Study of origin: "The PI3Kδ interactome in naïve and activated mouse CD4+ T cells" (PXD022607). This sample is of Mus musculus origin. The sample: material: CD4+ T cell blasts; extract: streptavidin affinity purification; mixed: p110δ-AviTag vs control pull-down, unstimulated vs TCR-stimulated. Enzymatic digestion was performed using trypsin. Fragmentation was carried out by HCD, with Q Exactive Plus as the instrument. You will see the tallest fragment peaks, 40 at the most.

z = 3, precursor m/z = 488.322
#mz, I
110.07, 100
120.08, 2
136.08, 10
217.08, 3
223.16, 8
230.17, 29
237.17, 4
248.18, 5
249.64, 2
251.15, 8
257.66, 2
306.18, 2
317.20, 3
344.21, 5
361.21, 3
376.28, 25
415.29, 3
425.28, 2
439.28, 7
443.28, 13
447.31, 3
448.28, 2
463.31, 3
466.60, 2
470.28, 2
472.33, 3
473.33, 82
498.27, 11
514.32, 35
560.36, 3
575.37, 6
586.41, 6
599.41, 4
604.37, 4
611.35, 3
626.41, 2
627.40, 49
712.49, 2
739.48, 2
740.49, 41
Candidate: [+229.1629]-NVAILHLPK[+229.1629]
P(correct): 99%
PTMs: a TMT 6/10/11-plex tag on the N-terminus and a TMT 6/10/11-plex tag on K9 | Formula: C63[13C]8H121N15[15N]2O15 | Monoisotopic mass: 1461.9437 Da | Bond coverage: 8 of 8 | From protein: Granzyme A (Gzma, P11032) | Location: 128-136
Fragment annotation:
  110.07 imm. H
  473.33 y2+
  627.40 b4+
  740.49 b5+
  514.32 b3+
  230.17 whole tag
  376.28 y1+
  443.28 b2+
  223.16 LH-CO internal
  251.15 LH internal
  439.28 b6++
  586.41 y3+
  344.21 b1+
  599.41 a4+
  237.17 y2++
  415.29 a2+
  712.49 a5+